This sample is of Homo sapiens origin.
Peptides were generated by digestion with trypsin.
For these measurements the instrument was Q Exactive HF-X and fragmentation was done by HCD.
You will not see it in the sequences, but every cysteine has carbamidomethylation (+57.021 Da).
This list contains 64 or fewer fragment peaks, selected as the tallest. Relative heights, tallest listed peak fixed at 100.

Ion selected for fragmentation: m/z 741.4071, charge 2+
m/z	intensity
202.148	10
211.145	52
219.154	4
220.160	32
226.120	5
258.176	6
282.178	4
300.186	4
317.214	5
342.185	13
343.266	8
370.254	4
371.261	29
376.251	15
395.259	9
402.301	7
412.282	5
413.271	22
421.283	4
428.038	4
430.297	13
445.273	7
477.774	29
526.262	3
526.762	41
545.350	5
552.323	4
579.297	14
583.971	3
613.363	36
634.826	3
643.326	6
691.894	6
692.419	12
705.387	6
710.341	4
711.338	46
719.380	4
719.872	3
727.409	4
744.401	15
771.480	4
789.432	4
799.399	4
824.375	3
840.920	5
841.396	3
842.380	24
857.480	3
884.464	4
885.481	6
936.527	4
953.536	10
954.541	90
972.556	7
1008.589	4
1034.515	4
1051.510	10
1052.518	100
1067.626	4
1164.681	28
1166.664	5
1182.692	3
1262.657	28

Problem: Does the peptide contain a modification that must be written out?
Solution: Modified: yes (a SILAC label on K2, phosphorylation on S10 and a SILAC label on K13).

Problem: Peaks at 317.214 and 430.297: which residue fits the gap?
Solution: The interval measures 113.083 and matches leucine or isoleucine (L/I), residue mass 113.084.

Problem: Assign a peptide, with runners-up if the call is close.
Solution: SK[+4.0251]PIPIMPAS[+79.9663]PQK[+4.0251] (confident)

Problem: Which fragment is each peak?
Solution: 1052.518 = y9, 954.541 = y9-H3PO4, 211.145 = internal PI, 711.338 = y6, 526.762 = y9 2+, 613.363 = y6-H3PO4, 220.160 = b2, 477.774 = y9-H3PO4 2+, 1262.657 = y11, 1164.681 = y11-H3PO4, 842.380 = y7, 413.271 = b4-NH3, 744.401 = y7-H3PO4, 376.251 = y3, 342.185 = internal PIM, 430.297 = b4, 692.419 = precursor-H3PO4 2+, 202.148 = b2-H2O, 343.266 = internal K[+4.0251]PI, 402.301 = a4, 445.273 = y4-H3PO4, 226.120 = internal PQ, 317.214 = b3, 1008.589 = b10-H3PO4, 1034.515 = y9-H2O, 300.186 = b3-NH3, 1067.626 = y10-H3PO4, 552.323 = internal PIPIM, 421.283 = internal PIPI, 771.480 = b7, 857.480 = y8-H3PO4, 824.375 = y7-H2O

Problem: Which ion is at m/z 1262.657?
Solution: What appears at m/z 1262.657 is y11, namely the last 11 residues (PIPIMPASPQK), charge 1+.

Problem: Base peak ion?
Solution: m/z 1052.518 is y9: the last 9 residues (PIMPASPQK), charge 1+.